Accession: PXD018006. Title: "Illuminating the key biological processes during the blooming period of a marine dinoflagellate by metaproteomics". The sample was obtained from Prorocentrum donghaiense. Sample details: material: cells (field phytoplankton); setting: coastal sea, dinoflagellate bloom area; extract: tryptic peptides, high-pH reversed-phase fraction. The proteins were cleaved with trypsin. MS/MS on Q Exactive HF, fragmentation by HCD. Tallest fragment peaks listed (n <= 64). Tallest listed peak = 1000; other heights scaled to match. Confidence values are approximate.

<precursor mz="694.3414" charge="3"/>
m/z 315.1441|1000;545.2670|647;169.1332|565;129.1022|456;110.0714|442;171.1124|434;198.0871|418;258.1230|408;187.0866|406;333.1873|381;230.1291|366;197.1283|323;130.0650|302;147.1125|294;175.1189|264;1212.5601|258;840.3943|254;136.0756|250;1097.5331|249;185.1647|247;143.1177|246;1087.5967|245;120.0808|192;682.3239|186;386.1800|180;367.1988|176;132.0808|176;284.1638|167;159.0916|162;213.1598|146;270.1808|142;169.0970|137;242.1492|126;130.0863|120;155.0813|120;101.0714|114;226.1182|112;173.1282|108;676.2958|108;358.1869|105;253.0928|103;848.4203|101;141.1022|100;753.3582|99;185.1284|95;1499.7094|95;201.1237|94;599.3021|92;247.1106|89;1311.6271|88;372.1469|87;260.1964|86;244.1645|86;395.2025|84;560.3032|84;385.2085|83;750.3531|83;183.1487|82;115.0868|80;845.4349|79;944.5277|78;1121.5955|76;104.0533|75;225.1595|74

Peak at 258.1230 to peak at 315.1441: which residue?
Gap 57.0211: glycine (G), residue mass 57.0215.

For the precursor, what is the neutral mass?
2080.002 Da = 3 × (m/z − 1.00728).

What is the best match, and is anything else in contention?
#1 AWGAPVSTVDGSISAHPDTGR (0.99)

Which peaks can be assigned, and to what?
315.1441: b3
545.2670: y5
169.1332: int PV-CO
110.0714: H immonium
258.1230: b2
333.1873: y3
230.1291: a2
197.1283: int PV
175.1189: y1
1212.5601: y12
840.3943: y8
1097.5331: y11
682.3239: y6
386.1800: b4
159.0916: W immonium
169.0970: int AP
226.1182: int GAP
173.1282: int TV-CO
358.1869: a4
848.4203: y17^2+
141.1022: int AP-CO
753.3582: y7
1499.7094: y15
201.1237: int TV
599.3021: int PVSTVD
1311.6271: y13
385.2085: int PVST
750.3531: y15^2+

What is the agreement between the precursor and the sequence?
We calculate m/z 694.3397, so the error is +2.4 ppm.

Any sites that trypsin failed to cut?
There are none.

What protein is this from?
Alpha-L-glutamate ligase-related protein ATP-grasp domain-containing protein (PCOR1329_LOCUS35822, A0ABN9T5U9, Prorocentrum cordatum), residues 74 to 94.

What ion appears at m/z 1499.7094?
m/z 1499.7094 is assigned as y15, that is, the last 15 residues (STVDGSISAHPDTGR), charge 1+.